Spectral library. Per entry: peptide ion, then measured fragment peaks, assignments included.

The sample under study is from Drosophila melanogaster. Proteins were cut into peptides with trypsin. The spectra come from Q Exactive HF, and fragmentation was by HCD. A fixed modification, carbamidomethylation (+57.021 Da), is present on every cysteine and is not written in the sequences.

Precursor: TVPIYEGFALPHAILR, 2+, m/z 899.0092
126.224: 7
129.102: 6
136.076: 32 imm Y
173.129: 34 a2
175.118: 16 y1
183.150: 70 int. PI-CO
201.124: 20 b2
211.144: 41 int. PI
235.114: 6
254.150: 6
274.267: 6
288.202: 7 y2
293.113: 8 int. YE
302.764: 7
374.207: 27 int. PIY
401.288: 7 y3
422.480: 10
503.249: 16 int. PIYE
526.249: 7
679.342: 7
693.878: 15 y12^2
706.439: 100 y6
707.452: 33
778.382: 8
798.948: 22 y14^2
819.522: 31 y7
890.561: 44 y8
891.548: 21
1037.624: 27 y9
1094.648: 78 y10
1144.589: 6
1223.711: 38
1225.676: 7
1239.573: 9
1302.671: 8
1386.756: 82 y12
1596.906: 12 y14
1597.880: 9
1689.602: 10
1690.158: 17
Conf.: 99%

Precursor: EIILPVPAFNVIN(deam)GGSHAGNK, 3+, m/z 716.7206
169.097: 19 int. PA
169.134: 39 int. PV-CO
197.128: 33 int. PV
199.181: 13 int. II-CO
211.144: 9 int. LP
215.139: 100 a2
225.123: 15 b2-H2O
227.175: 11 int. II
243.134: 97 b2
262.119: 8 int. FN
310.212: 13 int. LPV
316.165: 16 int. PAF
318.176: 8 y3
338.207: 29 b3-H2O
356.218: 49 b3
365.218: 7 int. PVPA
389.212: 9 y4
430.208: 24 int. PAFN
431.205: 8
501.280: 9
512.245: 11
529.276: 42 int. PAFNV
626.329: 7 int. PVPAFN
642.357: 10 int. PAFNVI
725.396: 8
727.349: 39 y8
733.364: 7 y15-H2O^2
733.861: 16 y15-NH3^2
742.369: 61 y15^2
757.385: 8
824.365: 9 y9-H2O
825.354: 8 y9-NH3
842.376: 84 y9
858.551: 10
937.448: 7 y10-H2O
955.462: 70 y10
1054.529: 13 y11
1168.570: 19 y12
1315.635: 12 y13
1483.726: 29 y15
Conf.: 99%

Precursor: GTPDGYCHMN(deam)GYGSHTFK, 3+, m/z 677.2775
141.103: 4
147.113: 21 y1
159.076: 7 b2
175.119: 7
185.092: 11
189.332: 6
208.797: 5
213.087: 11
219.229: 100
219.254: 10
229.119: 7
230.077: 25
294.181: 8 y2
343.163: 8
351.635: 8
365.634: 23
395.228: 9 y3
482.221: 7
488.669: 9
618.921: 7
620.310: 6
624.584: 20 y16^3
640.281: 5 y11^2
701.120: 6
730.266: 21 int. PDGYCH
748.359: 8
830.337: 10 y14^2
839.415: 6
887.849: 23 y15^2
896.434: 36 y8
897.426: 12
911.424: 39
912.409: 8
1010.487: 11
1011.471: 44
1012.449: 21
1124.506: 6
1142.500: 10 y10
1724.643: 20
1725.265: 34
Conf.: 98%